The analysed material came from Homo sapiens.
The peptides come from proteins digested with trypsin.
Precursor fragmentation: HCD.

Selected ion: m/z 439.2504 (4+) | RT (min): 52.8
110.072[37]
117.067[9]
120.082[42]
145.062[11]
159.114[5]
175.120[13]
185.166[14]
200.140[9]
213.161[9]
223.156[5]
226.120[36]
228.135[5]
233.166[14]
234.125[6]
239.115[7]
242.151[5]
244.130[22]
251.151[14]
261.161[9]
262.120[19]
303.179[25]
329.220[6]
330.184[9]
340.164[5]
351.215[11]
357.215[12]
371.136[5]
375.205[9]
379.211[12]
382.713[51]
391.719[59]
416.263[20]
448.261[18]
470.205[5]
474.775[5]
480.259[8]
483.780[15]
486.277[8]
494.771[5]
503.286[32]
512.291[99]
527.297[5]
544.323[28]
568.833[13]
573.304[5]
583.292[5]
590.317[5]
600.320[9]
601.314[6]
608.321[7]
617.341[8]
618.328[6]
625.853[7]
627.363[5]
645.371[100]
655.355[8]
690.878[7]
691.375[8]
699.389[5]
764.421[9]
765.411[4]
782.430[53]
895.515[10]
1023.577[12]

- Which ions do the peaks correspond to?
  110.07 H immonium | 117.07 a(2)+ | 120.08 F immonium | 145.06 b(2)+ | 175.12 y(1)+ | 185.17 internal VL-CO | 200.14 internal NI-CO | 213.16 internal VL | 223.16 internal LH-CO | 226.12 b(3)-H2O+ | 228.14 internal NI | 233.17 internal LF-CO | 234.13 internal FN-CO | 239.12 internal HT | 242.15 internal QI | 244.13 b(3)+ | 251.15 internal LH | 261.16 internal LF | 262.12 internal FN | 303.18 y(3)+ | 329.22 a(4)+ | 357.22 b(4)+ | 375.21 internal LFN | 379.21 internal GALH | 382.71 y(7)-H2O++ | 391.72 y(7)++ | 416.26 y(4)+ | 448.26 y(8)++ | 474.78 y(9)-H2O++ | 480.26 internal LHTQ | 483.78 y(9)++ | 486.28 b(5)-H2O+ | 503.29 y(10)-H2O++ | 512.29 y(10)++ | 527.30 y(5)-NH3+ | 544.32 y(5)+ | 568.83 y(11)++ | 600.32 b(6)-H2O+ | 617.34 y(12)-NH3++ | 618.33 b(6)+ | 625.85 y(12)++ | 627.36 y(6)-H2O+ | 645.37 y(6)+ | 690.88 y(13)-NH3++ | 691.38 y(13)-NH3++ iso1 | 699.39 y(13)++ | 764.42 y(7)-H2O+ | 765.41 y(7)-NH3+ | 782.43 y(7)+ | 895.52 y(8)+ | 1023.58 y(10)+

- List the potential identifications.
  GSVLFNIGALHTQIGAR
Reliability: secure, 99%

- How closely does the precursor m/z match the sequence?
  Calc. m/z 439.2482, error +5.1 ppm.

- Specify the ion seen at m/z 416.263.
  m/z 416.263 corresponds to y(4)+, i.e. the last 4 residues (IGAR), charge 1+.

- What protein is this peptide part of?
  Rhophilin-1 (RHPN1, Q8TCX5), residues 214 to 230.

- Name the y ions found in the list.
  y1, y3, y4, y5, y6, y7, y8, y9, y10, y11, y12 and y13.